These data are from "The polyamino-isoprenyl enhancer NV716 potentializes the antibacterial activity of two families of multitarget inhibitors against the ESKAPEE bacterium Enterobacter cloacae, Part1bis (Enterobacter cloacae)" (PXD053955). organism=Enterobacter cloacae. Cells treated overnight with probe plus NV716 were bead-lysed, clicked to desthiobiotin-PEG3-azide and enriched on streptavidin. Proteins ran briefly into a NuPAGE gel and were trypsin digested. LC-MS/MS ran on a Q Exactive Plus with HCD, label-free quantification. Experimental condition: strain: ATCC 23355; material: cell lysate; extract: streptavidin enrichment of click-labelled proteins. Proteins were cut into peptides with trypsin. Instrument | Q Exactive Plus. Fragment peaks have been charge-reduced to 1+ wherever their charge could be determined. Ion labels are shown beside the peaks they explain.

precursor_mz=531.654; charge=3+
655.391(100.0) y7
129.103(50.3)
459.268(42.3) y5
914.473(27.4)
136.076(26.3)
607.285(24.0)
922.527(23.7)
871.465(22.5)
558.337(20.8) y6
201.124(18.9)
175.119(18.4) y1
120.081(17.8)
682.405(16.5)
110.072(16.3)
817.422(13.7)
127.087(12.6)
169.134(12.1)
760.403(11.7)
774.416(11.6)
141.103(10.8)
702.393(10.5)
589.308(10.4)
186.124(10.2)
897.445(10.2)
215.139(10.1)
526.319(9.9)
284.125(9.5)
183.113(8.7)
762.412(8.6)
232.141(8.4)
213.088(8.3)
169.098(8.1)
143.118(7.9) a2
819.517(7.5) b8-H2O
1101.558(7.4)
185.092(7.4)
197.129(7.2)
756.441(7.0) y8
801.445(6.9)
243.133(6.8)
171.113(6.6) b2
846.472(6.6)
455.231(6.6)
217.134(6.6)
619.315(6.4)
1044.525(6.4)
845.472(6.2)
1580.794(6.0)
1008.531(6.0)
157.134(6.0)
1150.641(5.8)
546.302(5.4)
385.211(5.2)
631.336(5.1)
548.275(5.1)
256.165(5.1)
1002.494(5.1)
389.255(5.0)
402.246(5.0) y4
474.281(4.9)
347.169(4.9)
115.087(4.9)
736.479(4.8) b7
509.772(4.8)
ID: VAIK[+57.0215]GPLTTPVGGGIR, very weak, 30% / none of these, moderate, 70%
Neutral mass: 1591.940 Da